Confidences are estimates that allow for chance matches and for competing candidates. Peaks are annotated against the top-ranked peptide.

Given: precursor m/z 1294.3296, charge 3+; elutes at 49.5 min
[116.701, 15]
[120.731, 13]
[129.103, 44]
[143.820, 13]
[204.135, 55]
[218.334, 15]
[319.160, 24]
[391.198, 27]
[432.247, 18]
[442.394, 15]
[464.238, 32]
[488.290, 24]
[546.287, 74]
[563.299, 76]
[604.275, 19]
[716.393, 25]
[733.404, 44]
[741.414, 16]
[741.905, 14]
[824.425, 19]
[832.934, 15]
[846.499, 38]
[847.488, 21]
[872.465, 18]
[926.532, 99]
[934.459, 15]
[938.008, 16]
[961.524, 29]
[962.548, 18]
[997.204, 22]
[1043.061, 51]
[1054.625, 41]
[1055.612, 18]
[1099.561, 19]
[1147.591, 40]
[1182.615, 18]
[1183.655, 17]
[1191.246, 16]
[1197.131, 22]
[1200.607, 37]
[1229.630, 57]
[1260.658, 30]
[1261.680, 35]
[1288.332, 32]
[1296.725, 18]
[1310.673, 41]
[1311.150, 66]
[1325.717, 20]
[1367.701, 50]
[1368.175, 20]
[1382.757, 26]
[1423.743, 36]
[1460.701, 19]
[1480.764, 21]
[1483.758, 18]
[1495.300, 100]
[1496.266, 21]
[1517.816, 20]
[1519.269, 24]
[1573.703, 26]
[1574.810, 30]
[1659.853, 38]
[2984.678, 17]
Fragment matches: no ion series assigned
Sequence: no confident match
Measured neutral mass: 3879.967 Da

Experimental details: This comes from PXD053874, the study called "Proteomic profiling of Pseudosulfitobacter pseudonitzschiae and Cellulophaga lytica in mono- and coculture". Organisms in this study: Cellulophaga lytica and Pseudosulfitobacter pseudonitzschiae. Recorded for this sample: material: cells from agar colonies; medium: RMAR agar (1.2% agar). Proteins were cut into peptides with trypsin. Recorded with HCD fragmentation (instrument: Orbitrap Exploris 480).